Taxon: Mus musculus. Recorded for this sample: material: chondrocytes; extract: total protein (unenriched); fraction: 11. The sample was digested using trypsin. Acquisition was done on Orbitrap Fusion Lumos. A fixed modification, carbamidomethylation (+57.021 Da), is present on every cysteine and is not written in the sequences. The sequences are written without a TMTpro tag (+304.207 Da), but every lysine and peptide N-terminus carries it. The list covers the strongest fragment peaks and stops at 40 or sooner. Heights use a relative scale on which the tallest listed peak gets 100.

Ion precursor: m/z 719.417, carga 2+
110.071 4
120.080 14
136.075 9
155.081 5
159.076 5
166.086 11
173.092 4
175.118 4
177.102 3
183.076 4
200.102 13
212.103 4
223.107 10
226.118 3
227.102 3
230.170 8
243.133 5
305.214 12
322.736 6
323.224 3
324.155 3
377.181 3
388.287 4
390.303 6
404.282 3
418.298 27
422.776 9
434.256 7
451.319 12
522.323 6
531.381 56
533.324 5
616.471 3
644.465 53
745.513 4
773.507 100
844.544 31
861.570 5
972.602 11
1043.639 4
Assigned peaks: 166.09 [y1], 223.11 [y2], 324.16 [y3], 418.30 [b1], 531.38 [b2], 644.47 [b3], 773.51 [b4], 844.54 [b5], 972.60 [b6], 1043.64 [b7], 377.18 [y4-H2O], 390.30 [a1], 616.47 [a3], 745.51 [a4], 155.08 [AT-H2O internal], 159.08 [TG internal], 173.09 [AT internal], 200.10 [AQ internal], 243.13 [LE internal], 120.08 [F immonium], 305.21 [whole tag]
Top hit: LLLEAQAATGF 98%
Molecular formula: C60[13C]7H109N13[15N]2O19
Theoretical neutral mass: 1436.8200 Da
Backbone bonds with an ion: 10 of 10
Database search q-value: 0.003